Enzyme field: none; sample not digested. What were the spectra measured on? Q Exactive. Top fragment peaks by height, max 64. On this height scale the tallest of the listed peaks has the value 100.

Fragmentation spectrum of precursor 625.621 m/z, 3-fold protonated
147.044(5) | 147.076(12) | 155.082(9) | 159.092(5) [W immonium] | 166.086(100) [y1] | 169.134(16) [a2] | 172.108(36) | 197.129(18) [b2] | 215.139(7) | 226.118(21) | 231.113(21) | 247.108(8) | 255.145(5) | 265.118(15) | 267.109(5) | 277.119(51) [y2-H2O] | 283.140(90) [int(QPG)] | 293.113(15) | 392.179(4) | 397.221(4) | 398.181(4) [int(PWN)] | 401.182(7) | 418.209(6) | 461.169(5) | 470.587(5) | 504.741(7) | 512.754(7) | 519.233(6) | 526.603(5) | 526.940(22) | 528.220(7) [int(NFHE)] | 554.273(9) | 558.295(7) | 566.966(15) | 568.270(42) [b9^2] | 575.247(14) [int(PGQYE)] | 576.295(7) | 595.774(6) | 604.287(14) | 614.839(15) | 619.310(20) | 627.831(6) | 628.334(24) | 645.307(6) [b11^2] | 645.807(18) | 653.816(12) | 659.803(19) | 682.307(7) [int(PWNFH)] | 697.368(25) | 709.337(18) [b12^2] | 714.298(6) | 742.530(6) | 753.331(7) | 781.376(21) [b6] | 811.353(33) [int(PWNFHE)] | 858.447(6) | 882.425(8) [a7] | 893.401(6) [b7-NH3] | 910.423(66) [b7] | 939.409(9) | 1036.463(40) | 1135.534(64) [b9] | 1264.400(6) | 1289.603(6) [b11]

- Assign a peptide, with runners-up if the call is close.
  VPWNFHEPQPGQYEF (very high, 99%)

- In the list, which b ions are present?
  b2, b6, b7, b9, b11 and b12.